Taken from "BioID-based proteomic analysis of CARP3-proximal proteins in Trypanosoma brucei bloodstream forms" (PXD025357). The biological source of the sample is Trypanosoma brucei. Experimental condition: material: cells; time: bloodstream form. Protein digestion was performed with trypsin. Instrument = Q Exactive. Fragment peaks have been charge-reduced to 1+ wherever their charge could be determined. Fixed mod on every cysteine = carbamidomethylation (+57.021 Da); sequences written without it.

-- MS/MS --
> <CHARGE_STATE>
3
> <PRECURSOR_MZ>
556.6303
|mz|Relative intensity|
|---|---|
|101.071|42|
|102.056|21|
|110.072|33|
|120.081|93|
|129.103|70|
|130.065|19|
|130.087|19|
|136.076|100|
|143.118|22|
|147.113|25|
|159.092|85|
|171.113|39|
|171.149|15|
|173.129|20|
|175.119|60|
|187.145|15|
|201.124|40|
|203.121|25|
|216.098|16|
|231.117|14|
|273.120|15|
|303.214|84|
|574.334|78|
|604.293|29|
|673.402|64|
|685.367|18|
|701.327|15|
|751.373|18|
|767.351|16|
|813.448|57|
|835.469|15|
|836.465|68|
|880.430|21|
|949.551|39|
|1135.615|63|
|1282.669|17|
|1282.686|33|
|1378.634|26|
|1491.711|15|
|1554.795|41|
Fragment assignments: y1 at 175.119 | y2 at 303.214 | y5 at 574.334 | y6 at 673.402 | y7 at 836.465 | y8 at 949.551 | y10 at 1135.615 | y11 at 1282.686 | y15 at 1554.795 | b2 at 171.113 | b8-H2O at 701.327 | a2 at 143.118 | int(SGA) at 216.098 | int(GSGA) at 273.120 | immonium E at 102.056 | immonium F at 120.081 | immonium Y at 136.076
Top candidate: IGSGAFGELYVGVDKR
Est. probability: 99%
Close rivals: none found
Mods: none
Precursor error: +0.7 ppm
Bond coverage: 10 of 15
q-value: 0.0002
Protein's organism: Trypanosoma brucei
Stretches of unproven order: S3-A5, G7-E8, G12-D14